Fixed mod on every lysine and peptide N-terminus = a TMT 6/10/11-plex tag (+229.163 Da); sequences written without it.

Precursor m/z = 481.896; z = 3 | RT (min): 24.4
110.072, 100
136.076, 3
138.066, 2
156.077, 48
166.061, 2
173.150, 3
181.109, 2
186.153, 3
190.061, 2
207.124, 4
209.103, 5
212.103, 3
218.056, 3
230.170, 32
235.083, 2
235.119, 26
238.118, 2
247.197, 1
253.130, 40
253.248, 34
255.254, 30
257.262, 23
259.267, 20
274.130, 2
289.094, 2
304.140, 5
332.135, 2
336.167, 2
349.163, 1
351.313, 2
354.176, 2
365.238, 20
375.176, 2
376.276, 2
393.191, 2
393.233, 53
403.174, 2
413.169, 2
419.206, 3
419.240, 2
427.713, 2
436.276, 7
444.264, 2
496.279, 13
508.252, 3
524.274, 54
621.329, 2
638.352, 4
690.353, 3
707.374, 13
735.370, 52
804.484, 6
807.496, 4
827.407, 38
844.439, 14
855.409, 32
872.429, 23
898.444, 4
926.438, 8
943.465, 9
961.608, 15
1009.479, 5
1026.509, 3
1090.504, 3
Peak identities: 110.072 H immonium; 136.076 Y immonium; 138.066 y1-H2O; 156.077 y1; 181.109 internal HA-CO; 209.103 internal HA; 212.103 internal PN; 230.170 intact tag; 235.119 y2-H2O; 253.130 y2; 336.167 y3-H2O; 349.163 internal PNH; 354.176 y3; 365.238 a1; 393.233 b1; 403.174 y7-H2O 2+; 427.713 b5-H2O 2+; 496.279 a2; 508.252 y5-CH4SO; 524.274 b2; 621.329 b3; 707.374 a4; 735.370 b4; 844.439 a5; 855.409 b5-NH3; 872.429 b5; 926.438 b6-NH3; 943.465 b6; 1026.509 b7-CH4SO; 1090.504 b7
Putative IDs:
1. YMPNHAM[+15.9949]TPH | near certain, 99%
Intensity explained: 70% | Backbone bonds with an ion: 9 of 9 | Neutral mass: 1442.666 Da | Peptide ends: one end was not made by the enzyme

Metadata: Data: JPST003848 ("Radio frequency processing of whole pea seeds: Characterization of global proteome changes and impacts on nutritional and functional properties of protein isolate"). Species: Lathyrus oleraceus subsp. oleraceus. Conditions of this sample: material: seed protein isolate. Enzyme used for proteolysis: trypsin. Instrument | Q Exactive.